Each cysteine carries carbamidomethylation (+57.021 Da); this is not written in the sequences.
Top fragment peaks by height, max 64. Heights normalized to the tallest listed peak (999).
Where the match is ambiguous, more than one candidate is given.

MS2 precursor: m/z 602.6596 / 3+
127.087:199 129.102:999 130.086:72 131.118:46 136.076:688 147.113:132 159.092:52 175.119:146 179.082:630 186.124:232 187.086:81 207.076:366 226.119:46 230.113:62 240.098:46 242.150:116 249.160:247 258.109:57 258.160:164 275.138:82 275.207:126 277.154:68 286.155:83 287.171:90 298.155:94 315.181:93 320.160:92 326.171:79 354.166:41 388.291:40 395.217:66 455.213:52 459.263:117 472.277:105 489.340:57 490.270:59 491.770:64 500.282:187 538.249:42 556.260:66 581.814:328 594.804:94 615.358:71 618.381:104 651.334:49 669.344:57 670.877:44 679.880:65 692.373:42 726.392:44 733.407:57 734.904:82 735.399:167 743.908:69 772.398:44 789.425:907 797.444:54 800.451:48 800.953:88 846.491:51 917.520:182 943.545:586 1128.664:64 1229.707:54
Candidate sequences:
* [+43.0058]-YLQETGKPLDETLKK (secure)
Modified residues: carbamylation on the N-terminus; Formula: C80H132N20O27; Monoisotopic mass: 1804.9571 Da; Precursor mass error: -0.1 ppm; Share of listed intensity explained: 62%; Bond coverage: 13 of 14; Species: Homo sapiens; Precursor neutral mass: 1804.957 Da
Fragment ions:
127.087 199 ?
129.102 999 y1-H2O
130.086 72 y1-NH3
131.118 46 ?
136.076 688 Y immonium
147.113 132 y1
159.092 52 ?
175.119 146 ?
179.082 630 a1
186.124 232 int. GK
187.086 81 ?
207.076 366 b1
226.119 46 ?
230.113 62 int. QE-CO
240.098 46 int. QE-H2O
242.150 116 int. LQ
249.160 247 ?
258.109 57 int. QE
258.160 164 ?
275.138 82 ?
275.207 126 y2
277.154 68 ?
286.155 83 ?
287.171 90 int. TGK
298.155 94 ?
315.181 93 ?
320.160 92 b2
326.171 79 int. PLD
354.166 41 ?
388.291 40 y3
395.217 66 ?
455.213 52 int. PLDE
459.263 117 ?
472.277 105 y8++
489.340 57 y4
490.270 59 ?
491.770 64 ?
500.282 187 ?
538.249 42 ?
556.260 66 int. PLDET
581.814 328 ?
594.804 94 b10++
615.358 71 y11++
618.381 104 y5
651.334 49 ?
669.344 57 int. PLDETL
670.877 44 y12-H2O++
679.880 65 y12++
692.373 42 ?
726.392 44 ?
733.407 57 y6
734.904 82 y13-H2O++
735.399 167 y13-NH3++
743.908 69 y13++
772.398 44 ?
789.425 907 ?
797.444 54 ?
800.451 48 y14++
800.953 88 y14++ 13C
846.491 51 y7
917.520 182 ?
943.545 586 y8
1128.664 64 y10
1229.707 54 y11

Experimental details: organism=Homo sapiens. Which fragmentation method? HCD.